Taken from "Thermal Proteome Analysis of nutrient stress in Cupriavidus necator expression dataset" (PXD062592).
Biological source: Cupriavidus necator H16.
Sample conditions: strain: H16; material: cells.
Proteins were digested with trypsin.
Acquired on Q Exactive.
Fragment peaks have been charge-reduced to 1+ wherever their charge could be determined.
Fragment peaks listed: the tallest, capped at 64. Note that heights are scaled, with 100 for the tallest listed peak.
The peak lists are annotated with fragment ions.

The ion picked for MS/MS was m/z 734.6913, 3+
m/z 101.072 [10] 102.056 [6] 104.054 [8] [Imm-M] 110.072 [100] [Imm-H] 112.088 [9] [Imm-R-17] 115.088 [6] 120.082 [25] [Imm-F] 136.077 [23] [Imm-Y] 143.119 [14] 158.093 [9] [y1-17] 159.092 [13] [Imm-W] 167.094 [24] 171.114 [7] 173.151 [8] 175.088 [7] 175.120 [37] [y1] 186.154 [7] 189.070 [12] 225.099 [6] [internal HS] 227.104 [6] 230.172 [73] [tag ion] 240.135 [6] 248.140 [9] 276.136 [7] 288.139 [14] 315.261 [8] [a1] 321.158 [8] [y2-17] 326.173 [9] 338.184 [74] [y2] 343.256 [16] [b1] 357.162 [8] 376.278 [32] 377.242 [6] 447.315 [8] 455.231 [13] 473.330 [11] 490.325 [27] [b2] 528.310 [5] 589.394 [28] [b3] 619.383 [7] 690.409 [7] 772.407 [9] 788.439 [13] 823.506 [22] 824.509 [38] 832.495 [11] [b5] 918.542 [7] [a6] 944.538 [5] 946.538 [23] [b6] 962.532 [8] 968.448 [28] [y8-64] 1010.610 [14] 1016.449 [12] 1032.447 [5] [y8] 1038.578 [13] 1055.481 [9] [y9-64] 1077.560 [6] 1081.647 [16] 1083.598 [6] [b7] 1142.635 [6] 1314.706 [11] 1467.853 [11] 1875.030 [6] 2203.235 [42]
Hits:
1. [+229.1629]-LFVWGNHSPTM[+15.9949]YADYR 0.99
PTMs: a TMT 6/10/11-plex tag on the N-terminus and oxidation on M11
Theoretical neutral mass: 2201.0567 Da
Cleavages seen: 9 of 15
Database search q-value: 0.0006
Observed mass: 2201.052 Da